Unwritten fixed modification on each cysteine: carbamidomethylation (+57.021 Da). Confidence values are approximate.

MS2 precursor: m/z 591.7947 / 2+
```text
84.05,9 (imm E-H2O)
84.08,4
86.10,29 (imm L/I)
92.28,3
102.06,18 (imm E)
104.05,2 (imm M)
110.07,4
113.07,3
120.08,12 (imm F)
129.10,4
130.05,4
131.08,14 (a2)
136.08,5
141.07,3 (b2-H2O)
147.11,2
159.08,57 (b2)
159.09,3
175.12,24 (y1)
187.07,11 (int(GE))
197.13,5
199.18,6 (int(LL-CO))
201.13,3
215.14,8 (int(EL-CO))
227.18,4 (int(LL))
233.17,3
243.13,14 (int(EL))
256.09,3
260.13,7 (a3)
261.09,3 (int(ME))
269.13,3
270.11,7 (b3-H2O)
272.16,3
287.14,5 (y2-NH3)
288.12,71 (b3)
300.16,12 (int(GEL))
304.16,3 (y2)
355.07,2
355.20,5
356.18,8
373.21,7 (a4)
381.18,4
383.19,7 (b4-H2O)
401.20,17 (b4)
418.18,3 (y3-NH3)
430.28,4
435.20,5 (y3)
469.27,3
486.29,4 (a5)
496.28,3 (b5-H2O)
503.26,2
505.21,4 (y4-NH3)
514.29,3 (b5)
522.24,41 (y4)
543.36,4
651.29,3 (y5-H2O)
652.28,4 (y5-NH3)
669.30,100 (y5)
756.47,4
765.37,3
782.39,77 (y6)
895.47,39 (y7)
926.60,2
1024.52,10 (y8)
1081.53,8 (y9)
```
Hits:
#1 TGELLFSMER, probability 99%
Mods: none; Intensity explained: 87%; Bonds covered: 9 of 9; From protein: Nudix hydrolase domain-containing protein (FUG_LOCUS72753, A0A4E9EAW1); Location: 188-197; Observed mass: 1181.575 Da; Order not fixed by the main ion series: none

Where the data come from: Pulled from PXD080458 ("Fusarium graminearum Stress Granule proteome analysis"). Species sampled: Fusarium graminearum. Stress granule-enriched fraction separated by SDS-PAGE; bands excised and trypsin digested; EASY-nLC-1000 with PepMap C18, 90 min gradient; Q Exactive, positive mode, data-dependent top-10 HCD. Sample details: extract: stress granule-enriched fraction. Enzyme used for proteolysis: trypsin. Spectra from Q Exactive.